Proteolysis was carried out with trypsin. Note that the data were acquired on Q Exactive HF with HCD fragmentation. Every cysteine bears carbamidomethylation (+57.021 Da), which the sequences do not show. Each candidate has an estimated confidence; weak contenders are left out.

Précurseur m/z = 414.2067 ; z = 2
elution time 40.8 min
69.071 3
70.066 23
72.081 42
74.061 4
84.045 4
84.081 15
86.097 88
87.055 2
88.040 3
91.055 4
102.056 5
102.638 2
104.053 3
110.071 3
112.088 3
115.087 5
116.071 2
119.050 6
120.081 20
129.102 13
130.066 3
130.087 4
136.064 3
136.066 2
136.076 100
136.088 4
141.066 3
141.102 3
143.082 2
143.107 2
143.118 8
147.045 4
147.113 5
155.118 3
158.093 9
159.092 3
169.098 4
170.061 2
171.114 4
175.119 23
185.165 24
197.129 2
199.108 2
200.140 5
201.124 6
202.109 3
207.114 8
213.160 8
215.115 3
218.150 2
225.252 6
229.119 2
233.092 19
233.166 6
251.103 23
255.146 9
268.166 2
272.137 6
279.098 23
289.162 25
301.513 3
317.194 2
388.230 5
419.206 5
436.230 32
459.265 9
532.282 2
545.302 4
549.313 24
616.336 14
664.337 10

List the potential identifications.
YDLFGGR, 99%

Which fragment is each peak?
y1 +R (175.119) | y3 +GG (289.162) | y4 +F (436.230) | y5 +L (549.313) | y6 +D (664.337) | b2 +YD (279.098) | y1-NH3 (158.093) | y2-NH3 (215.115) | y3-NH3 (272.137) | y4-NH3 (419.206) | y5-NH3 (532.282) | a2 (251.103) | int(DL-CO) (201.124) | int(DL) (229.119) | immonium L/I (86.097) | immonium D (88.040) | immonium R-NH3 (112.088) | immonium F (120.081) | immonium Y (136.076)